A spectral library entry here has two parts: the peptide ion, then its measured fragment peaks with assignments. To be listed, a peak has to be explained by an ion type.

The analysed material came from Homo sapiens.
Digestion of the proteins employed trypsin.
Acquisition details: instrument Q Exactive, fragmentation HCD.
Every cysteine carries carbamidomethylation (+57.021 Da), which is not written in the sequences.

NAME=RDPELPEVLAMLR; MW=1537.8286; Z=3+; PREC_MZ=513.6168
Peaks
  mass=611.315;height=10000 b5
  mass=498.231;height=9873 b4
  mass=490.281;height=9287 y4
  mass=603.365;height=8120 y5
  mass=837.409;height=8096 b7
  mass=702.433;height=5166 y6
  mass=227.102;height=4536 internal PE
  mass=583.320;height=4348 a5
  mass=831.474;height=3137 y7
  mass=175.119;height=2551 y1
  mass=419.244;height=2515 y3
  mass=272.135;height=2473 b2
  mass=199.108;height=2308 internal PE-28
  mass=928.530;height=2233 y8
  mass=936.478;height=1853 b8
  mass=470.234;height=1669 a4
  mass=809.412;height=1644 a7
  mass=464.769;height=1542 y8^2
  mass=326.172;height=1331 internal PEV
  mass=271.176;height=972 y2-17
  mass=813.471;height=961 y7-18
  mass=908.488;height=748 a8
  mass=455.763;height=698 y8-18^2
  mass=402.218;height=693 y3-17
  mass=369.189;height=657 b3
  mass=255.109;height=566 b2-17
  mass=354.688;height=564 b6^2
  mass=288.204;height=539 y2
  mass=203.085;height=309 internal AM
  mass=185.165;height=290 internal VL-28
  mass=245.132;height=260 internal ML
  mass=316.171;height=249 internal LAM
  mass=213.161;height=237 internal VL
  mass=439.258;height=222 internal LPEV
  mass=158.093;height=217 y1-17
  mass=157.109;height=211 y1-18
  mass=481.208;height=185 b4-17
  mass=306.161;height=179 b5^2
  mass=685.410;height=174 y6-17
  mass=284.197;height=167 internal VLA
  mass=185.129;height=159 internal LA
  mass=175.090;height=139 internal AM-28
  mass=217.138;height=133 internal ML-28
  mass=351.177;height=122 b3-18
$$$$
ID confidence: 0.99

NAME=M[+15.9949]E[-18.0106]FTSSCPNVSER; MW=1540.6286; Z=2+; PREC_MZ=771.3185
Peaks
  mass=701.357;height=10000 y6
  mass=1035.453;height=7062 y9
  mass=948.420;height=4925 y8
  mass=1136.499;height=4290 y10
  mass=1283.568;height=4255 y11
  mass=175.119;height=3787 y1
  mass=861.389;height=3699 y7
  mass=231.079;height=3438 a2
  mass=259.074;height=3289 b2
  mass=391.193;height=2791 y3
  mass=841.284;height=2323 b7
  mass=212.103;height=1357 internal PN
  mass=762.812;height=1009 precursor-17^2
  mass=221.129;height=985 internal FT-28
  mass=762.316;height=984 precursor-18^2
  mass=527.246;height=974 internal PNVSE
  mass=374.166;height=924 y3-17
  mass=684.333;height=903 y6-17
  mass=1052.376;height=899 b9
  mass=1367.519;height=897 b12
  mass=249.124;height=861 internal FT
  mass=311.171;height=792 internal PNV
  mass=604.301;height=758 y5
  mass=490.263;height=737 y4
  mass=406.144;height=592 b3
  mass=171.077;height=564 internal TS-18
  mass=681.255;height=556 b6
  mass=158.093;height=544 y1-17
  mass=217.081;height=538 internal SE
  mass=189.087;height=525 internal TS
  mass=133.043;height=515 immonium C(cam)
  mass=1017.445;height=506 y9-18
  mass=1123.458;height=494 a10
  mass=304.161;height=493 y2
  mass=1118.495;height=489 y10-18
  mass=161.092;height=478 internal TS-28
  mass=372.134;height=467 internal CPN
  mass=1151.444;height=461 b10
  mass=587.283;height=455 y5-17
  mass=813.292;height=439 a7
  mass=633.281;height=406 y11-18^2
  mass=398.202;height=402 internal PNVS
  mass=507.188;height=391 b4
  mass=844.361;height=373 y7-17
  mass=431.196;height=368 y7^2
  mass=351.180;height=367 y6^2
  mass=1339.532;height=365 a12
  mass=184.108;height=357 internal PN-28
  mass=1265.559;height=354 y11-18
  mass=287.135;height=352 y2-17
  mass=594.221;height=338 b5
  mass=1119.481;height=335 y10-17
$$$$
ID confidence: 0.90